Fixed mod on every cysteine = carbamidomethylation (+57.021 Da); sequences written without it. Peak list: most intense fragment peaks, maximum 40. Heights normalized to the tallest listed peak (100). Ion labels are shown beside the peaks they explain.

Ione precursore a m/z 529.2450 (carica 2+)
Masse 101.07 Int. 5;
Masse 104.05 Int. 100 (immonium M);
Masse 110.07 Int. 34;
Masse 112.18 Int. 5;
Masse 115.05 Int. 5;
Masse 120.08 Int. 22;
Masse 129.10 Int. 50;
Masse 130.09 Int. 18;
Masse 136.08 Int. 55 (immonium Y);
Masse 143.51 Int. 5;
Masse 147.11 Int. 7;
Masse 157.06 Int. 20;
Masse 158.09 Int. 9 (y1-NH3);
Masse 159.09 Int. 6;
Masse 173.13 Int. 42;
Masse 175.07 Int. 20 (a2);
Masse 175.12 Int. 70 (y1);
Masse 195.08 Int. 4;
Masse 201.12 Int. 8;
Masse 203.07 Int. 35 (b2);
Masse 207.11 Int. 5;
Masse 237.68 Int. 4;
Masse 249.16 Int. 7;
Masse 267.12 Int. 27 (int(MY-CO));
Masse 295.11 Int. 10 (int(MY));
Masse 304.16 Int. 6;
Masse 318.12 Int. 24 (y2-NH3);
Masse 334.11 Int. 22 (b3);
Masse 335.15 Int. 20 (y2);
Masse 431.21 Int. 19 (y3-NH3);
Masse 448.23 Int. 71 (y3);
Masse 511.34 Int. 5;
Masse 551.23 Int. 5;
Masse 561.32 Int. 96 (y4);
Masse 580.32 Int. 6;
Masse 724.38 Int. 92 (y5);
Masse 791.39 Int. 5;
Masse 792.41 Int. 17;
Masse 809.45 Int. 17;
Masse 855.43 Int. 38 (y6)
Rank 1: SDMYIICR
Chance of being right: 99%
Close rivals: none found
Molecular formula: C44H72N12O14S2
Precursor error: +2.1 ppm
Matched intensity: 70%
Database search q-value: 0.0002
Stretches of unproven order: S1-D2

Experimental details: Sample from Homo sapiens. Conditions of this sample: run type: fraction series; material: kidney cortex biopsy, pooled; fraction: gel slice 17. Digestion of the proteins employed trypsin. What were the spectra measured on? Q Exactive HF.